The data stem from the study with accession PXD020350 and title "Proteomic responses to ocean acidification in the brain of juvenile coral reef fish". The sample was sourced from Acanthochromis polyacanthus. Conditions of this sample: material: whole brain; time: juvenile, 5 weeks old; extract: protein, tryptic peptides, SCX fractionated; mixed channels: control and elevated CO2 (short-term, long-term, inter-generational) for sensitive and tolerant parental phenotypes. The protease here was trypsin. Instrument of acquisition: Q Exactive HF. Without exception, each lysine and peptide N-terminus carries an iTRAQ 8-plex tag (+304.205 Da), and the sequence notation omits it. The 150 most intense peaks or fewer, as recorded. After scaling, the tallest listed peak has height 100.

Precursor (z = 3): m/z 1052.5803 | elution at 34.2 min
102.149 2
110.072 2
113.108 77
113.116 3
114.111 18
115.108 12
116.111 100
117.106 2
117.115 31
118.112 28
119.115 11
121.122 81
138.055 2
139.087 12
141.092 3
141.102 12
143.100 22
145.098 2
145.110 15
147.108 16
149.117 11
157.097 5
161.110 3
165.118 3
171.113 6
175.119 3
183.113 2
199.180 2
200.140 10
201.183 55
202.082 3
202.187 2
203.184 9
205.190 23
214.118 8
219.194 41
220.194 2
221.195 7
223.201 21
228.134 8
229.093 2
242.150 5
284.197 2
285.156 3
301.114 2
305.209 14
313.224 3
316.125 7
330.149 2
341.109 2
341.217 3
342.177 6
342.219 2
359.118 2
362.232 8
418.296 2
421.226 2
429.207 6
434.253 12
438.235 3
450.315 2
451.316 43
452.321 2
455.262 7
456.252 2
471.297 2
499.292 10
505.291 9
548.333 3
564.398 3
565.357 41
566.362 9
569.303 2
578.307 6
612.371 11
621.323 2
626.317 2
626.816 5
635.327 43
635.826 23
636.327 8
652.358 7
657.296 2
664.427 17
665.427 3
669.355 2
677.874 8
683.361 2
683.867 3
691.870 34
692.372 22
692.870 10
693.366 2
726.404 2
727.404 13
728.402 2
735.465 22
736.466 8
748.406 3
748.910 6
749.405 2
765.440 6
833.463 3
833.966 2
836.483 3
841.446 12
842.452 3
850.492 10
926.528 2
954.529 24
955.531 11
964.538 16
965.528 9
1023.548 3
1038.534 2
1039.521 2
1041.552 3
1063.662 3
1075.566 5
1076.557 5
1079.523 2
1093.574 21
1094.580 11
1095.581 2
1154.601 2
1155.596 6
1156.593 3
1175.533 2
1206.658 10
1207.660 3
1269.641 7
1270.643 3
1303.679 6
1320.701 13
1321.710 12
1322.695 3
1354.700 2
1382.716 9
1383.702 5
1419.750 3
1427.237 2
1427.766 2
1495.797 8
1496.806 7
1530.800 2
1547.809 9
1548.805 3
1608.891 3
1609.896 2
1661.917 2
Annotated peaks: 451.316: y1 +K | 565.357: y2 +N | 664.427: y3 +V | 735.465: y4 +A | 850.492: y5 +D | 964.538: y6 +N | 1093.574: y7 +E | 1206.658: y8 +I | 1320.701: y9 +N | 1419.750: y10 +V | 1547.809: y12 +GA | 362.232: b1 +G | 499.292: b2 +H | 612.371: b3 +L | 727.404: b4 +D | 841.446: b5 +N | 421.226: b5^2+ | 954.529: b6 +I | 1041.552: b7 +S | 1155.596: b8 +N | 578.307: b8^2+ | 1269.641: b9 +N | 635.327: b9^2+ | 1382.716: b10 +L | 691.870: b10^2+ | 1495.797: b11 +L | 748.406: b11^2+ | 1608.891: b12 +I | 833.463: b13^2+ +G | 548.333: y2-NH3 | 1075.566: y7-H2O | 1076.557: y7-NH3 | 1303.679: y9-NH3 | 1530.800: y12-NH3 | 1023.548: b7-H2O | 569.303: b8-H2O^2+ | 626.317: b9-H2O^2+ | 626.816: b9-NH3^2+ | 683.361: b10-NH3^2+ | 471.297: a2 | 926.528: a6 | 171.113: int(IG) | 200.140: int(NI-CO) | 202.082: int(SN) | 214.118: int(VN) | 228.134: int(NI) | 229.093: int(NN) | 242.150: int(IGA) | 284.197: int(LIG) | 285.156: int(AVN) | 301.114: int(NDA) | 316.125: int(SNN) | 341.109: int(END-H2O) | 341.217: int(NLL) | 342.177: int(NNL) | 359.118: int(END) | 429.207: int(NISN) | 455.262: int(NNLL) | 110.072: imm H | 305.209: tag ion | 113.108: reporter ion | 113.116: reporter ion | 114.111: reporter ion | 115.108: reporter ion | 116.111: reporter ion | 117.106: reporter ion | 117.115: reporter ion | 118.112: reporter ion | 119.115: reporter ion | 121.122: reporter ion | 452.321: y1 M+1 | 566.362: y2 M+1 | 635.826: b9^2+ M+1 | 636.327: b9^2+ M+2 | 665.427: y3 M+1 | 683.867: b10-NH3^2+ M+1 | 692.372: b10^2+ M+1 | 692.870: b10^2+ M+2 | 693.366: b10^2+ M+3 | 728.402: b4 M+1 | 736.466: y4 M+1 | 833.966: b13^2+ M+1 | 842.452: b5 M+1 | 955.531: b6 M+1 | 1094.580: y7 M+1 | 1095.581: y7 M+2 | 1156.593: b8 M+1 | 1207.660: y8 M+1 | 1270.643: b9 M+1 | 1321.710: y9 M+1 | 1496.806: b11 M+1 | 1548.805: y12 M+1 | 1609.896: b12 M+1
Candidate: GHLDNISNNLLIGAVNIENDAVNK
Confidence: confident
Lower-ranked matches: nothing close
Theoretical neutral mass: 3154.7196 Da | Precursor mass error: -0.2 ppm